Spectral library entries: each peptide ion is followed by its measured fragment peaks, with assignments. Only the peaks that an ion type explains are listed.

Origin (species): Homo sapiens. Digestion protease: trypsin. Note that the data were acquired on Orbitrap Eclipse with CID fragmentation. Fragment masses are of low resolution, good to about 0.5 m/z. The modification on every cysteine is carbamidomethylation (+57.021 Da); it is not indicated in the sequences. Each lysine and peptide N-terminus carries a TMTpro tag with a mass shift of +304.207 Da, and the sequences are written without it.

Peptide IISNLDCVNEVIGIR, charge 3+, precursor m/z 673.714
345.27 = 2649 [y(3)]
458.37 = 1602 [y(4)]
530.48 = 572 [y(9)++]
531.39 = 627 [b(2)]
557.33 = 1103 [y(5)]
610.52 = 1071 [b(8)++]
644.54 = 479 [y(11)++]
686.50 = 634 [y(6)]
731.87 = 3169 [b(10)++]
732.50 = 2401 [b(4)]
781.57 = 6714 [b(11)++]
800.35 = 3293 [y(7)]
801.28 = 803 [y(7) 13C]
829.13 = 912 [b(12)-H2O++]
838.09 = 6963 [b(12)++]
845.60 = 471 [b(5)]
866.63 = 4346 [b(13)++]
899.50 = 699 [y(8)]
923.18 = 10000 [b(14)++]
960.65 = 732 [b(6)]
1059.59 = 554 [y(9)]
1219.69 = 445 [b(8)]
Reliability: 0.99

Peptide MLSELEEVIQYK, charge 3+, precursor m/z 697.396
371.80 = 305 [y(3)++]
428.30 = 459 [y(4)++]
451.36 = 6807 [y(1)]
452.29 = 1230 [y(1) 13C]
504.38 = 671 [b(6)++]
568.86 = 3870 [b(7)++]
596.40 = 393 [y(2)-H2O]
614.39 = 5967 [y(2)]
615.41 = 1398 [y(2) 13C]
618.33 = 8271 [b(8)++]
674.98 = 10000 [b(9)++]
724.46 = 318 [y(3)-H2O]
738.97 = 1249 [b(10)++]
742.45 = 2854 [y(3)]
743.51 = 588 [y(3) 13C]
820.41 = 6479 [b(11)++]
855.57 = 1069 [y(4)]
878.56 = 315 [b(5)]
1136.57 = 641 [b(7)]
1235.68 = 698 [b(8)]
1348.72 = 328 [b(9)]
Reliability: 0.99